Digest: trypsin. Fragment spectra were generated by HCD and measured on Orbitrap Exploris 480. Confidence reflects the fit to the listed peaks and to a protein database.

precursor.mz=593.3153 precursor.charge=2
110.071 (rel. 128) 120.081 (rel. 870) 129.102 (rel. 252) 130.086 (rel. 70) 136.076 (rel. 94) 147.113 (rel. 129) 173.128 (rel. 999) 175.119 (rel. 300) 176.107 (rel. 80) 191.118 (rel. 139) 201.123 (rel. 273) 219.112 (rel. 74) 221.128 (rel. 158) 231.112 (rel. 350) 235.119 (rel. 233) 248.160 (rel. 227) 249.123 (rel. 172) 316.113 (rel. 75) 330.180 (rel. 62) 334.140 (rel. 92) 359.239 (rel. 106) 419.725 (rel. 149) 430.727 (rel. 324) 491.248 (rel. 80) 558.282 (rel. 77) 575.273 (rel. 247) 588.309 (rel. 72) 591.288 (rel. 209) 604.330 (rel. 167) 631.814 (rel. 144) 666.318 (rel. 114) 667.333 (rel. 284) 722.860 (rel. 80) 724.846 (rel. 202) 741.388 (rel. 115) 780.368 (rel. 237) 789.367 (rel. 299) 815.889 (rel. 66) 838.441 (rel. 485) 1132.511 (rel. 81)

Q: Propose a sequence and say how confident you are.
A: FTVPHLQDTK, probability 0.99

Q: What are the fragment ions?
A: 110.071 -> imm. H; 120.081 -> imm. F; 129.102 -> y1-H2O; 130.086 -> y1-NH3; 147.113 -> y1; 221.128 -> a2; 231.112 -> b2-H2O; 248.160 -> y2; 249.123 -> b2; 330.180 -> b3-H2O; 419.725 -> y7^2; 491.248 -> y4; 591.288 -> int(PHLQD); 604.330 -> y5; 741.388 -> y6; 838.441 -> y7

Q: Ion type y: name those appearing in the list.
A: y1, y2, y4, y5, y6 and y7.

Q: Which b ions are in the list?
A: b2.

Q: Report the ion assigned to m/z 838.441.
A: The signal at m/z 838.441 corresponds to y7, namely the last 7 residues (PHLQDTK), charge 1+.